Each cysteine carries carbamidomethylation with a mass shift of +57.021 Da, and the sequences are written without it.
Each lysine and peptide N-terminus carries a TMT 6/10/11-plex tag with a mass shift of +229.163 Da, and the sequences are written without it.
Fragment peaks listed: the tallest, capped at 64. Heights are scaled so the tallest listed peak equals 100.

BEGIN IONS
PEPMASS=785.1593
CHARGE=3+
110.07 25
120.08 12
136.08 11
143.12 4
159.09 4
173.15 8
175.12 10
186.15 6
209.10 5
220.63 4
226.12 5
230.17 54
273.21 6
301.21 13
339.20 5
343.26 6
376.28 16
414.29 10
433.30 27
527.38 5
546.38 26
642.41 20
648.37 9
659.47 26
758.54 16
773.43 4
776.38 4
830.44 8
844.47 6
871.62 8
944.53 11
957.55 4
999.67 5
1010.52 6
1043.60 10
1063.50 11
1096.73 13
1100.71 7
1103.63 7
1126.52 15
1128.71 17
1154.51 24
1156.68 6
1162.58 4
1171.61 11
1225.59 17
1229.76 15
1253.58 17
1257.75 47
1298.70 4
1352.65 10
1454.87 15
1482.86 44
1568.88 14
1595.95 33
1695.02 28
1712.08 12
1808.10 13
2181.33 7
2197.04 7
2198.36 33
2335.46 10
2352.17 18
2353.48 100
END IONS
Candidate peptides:
- ALIDKEQ[+0.9840]PQLVILGK | 99%
Modified residues: deamidation on Q7
Chemical formula: C100[13C]12H192N21[15N]3O29
Intensity explained: 61%
Cleavages seen: 13 of 14
Interpreted peaks: 226.12 is internal PQ, 230.17 is intact tag, 273.21 is a1, 301.21 is b1, 339.20 is internal PQL, 376.28 is y1, 414.29 is b2, 433.30 is y2, 527.38 is b3, 546.38 is y3, 642.41 is b4, 659.47 is y4, 758.54 is y5, 871.62 is y6, 999.67 is b5, 1096.73 is y8, 1100.71 is a6, 1128.71 is b6, 1229.76 is a7, 1257.75 is b7, 1454.87 is a9, 1482.86 is b9, 1595.95 is b10, 1695.02 is b11, 1712.08 is y11, 1808.10 is b12, 2353.48 is precursor

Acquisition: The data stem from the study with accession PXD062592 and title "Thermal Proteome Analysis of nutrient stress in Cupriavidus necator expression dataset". Sample from Cupriavidus necator H16. Experimental condition: strain: H16; material: cells. The proteins underwent trypsin digestion. Instrument = Q Exactive. The software merged each recognised isotope cluster into one peak at charge 1.